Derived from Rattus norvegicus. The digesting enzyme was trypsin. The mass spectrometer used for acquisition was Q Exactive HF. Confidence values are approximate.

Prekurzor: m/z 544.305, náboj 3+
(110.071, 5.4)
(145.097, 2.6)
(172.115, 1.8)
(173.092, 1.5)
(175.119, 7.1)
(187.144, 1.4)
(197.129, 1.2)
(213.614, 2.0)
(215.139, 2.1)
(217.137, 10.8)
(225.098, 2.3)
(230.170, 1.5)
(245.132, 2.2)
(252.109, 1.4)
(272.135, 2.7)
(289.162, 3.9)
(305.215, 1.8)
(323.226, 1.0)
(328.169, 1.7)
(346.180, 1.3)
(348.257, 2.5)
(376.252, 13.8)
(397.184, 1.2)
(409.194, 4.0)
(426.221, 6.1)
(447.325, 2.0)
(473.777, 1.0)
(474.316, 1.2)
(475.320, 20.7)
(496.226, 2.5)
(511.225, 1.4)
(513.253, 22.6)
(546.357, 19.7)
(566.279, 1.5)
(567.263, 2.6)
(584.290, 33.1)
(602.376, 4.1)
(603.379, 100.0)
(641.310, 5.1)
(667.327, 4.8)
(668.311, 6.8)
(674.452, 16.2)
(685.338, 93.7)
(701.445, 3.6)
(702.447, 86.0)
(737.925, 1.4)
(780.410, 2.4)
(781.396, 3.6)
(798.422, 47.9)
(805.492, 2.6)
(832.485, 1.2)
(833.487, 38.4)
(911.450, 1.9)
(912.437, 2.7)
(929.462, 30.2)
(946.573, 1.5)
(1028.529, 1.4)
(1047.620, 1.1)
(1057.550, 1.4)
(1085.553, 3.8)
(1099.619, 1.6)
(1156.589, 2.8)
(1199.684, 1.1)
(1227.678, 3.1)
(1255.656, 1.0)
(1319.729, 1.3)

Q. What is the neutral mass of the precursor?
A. With 1.00728 as the proton mass, (m/z − 1.00728) × 3 = 1629.893 Da.

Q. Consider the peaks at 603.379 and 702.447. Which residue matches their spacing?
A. That is a gap of 99.068, so it matches valine (V) (residue mass 99.068).

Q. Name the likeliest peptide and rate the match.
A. (+304.21)-AVAGVMITASHNR
Estimated confidence: 99%

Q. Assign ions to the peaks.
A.
H immonium 110.071
internal TA-28 145.097
internal TA 173.092
y1 175.119
internal IT-28 187.144
internal IT-18 197.129
y3^2 213.614
internal IT 215.139
internal MI-28 217.137
internal SH 225.098
internal MI 245.132
internal HN 252.109
y2-17 272.135
y2 289.162
intact tag 305.215
internal MIT-18 328.169
internal MIT 346.180
a1 348.257
b1 376.252
internal TASH 397.184
y3-17 409.194
y3 426.221
a2 447.325
b2 475.320
y4-17 496.226
y4 513.253
b3 546.357
y5-18 566.279
y5-17 567.263
y5 584.290
b4 603.379
y6-18 667.327
y6-17 668.311
a5 674.452
y6 685.338
b5 702.447
y7-18 780.410
y7-17 781.396
y7 798.422
a6 805.492
b6 833.487
y8-18 911.450
y8-17 912.437
y8 929.462
b7 946.573
y9 1028.529
b8 1047.620
y10 1085.553
y11 1156.589
y12 1255.656

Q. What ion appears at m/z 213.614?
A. The peak at m/z 213.614 comes from y3^2, that is, the last 3 residues (HNR), charge 2+.

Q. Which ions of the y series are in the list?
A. y1, y2, y3, y4, y5, y6, y7, y8, y9, y10, y11 and y12.

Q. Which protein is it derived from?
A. RCG40012, isoform CRA_a (Pgm2l1, A6I6M0), residues 166 to 178.

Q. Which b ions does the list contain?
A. b1, b2, b3, b4, b5, b6, b7 and b8.